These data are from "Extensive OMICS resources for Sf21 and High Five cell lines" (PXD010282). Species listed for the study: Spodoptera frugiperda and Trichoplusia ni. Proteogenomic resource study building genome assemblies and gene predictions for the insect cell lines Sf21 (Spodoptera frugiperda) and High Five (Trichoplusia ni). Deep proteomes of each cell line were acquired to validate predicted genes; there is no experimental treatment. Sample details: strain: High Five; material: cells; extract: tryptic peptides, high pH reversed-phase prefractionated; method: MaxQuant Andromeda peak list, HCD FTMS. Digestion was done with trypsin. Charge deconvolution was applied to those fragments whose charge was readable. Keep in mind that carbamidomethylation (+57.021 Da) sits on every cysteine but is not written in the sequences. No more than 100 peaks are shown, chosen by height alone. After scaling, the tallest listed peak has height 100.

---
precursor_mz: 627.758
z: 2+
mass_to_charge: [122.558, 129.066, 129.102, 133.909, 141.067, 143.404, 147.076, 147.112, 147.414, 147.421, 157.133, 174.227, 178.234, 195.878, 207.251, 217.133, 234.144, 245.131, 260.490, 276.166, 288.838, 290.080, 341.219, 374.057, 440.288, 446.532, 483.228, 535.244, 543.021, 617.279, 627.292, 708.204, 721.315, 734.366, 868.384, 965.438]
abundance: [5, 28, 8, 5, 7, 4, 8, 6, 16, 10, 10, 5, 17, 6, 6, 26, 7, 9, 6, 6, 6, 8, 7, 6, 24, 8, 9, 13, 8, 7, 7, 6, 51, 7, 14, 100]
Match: ECPFWADDSK
Confidence: secure
Calculated monoisotopic mass: 1253.5023 Da
Share of listed intensity explained: 53%
Bond coverage: 6 of 9
Order not shown by the fragments: E1-C2, A6-D8
Marked peaks:
y1-H2O+ 129.102
y1+ 147.112
internal PF-CO 217.133
y2+ 234.144
internal PF 245.131
b2+ 290.080
y8++ 483.228
y5+ 535.244
y6+ 721.315
y7+ 868.384
y8+ 965.438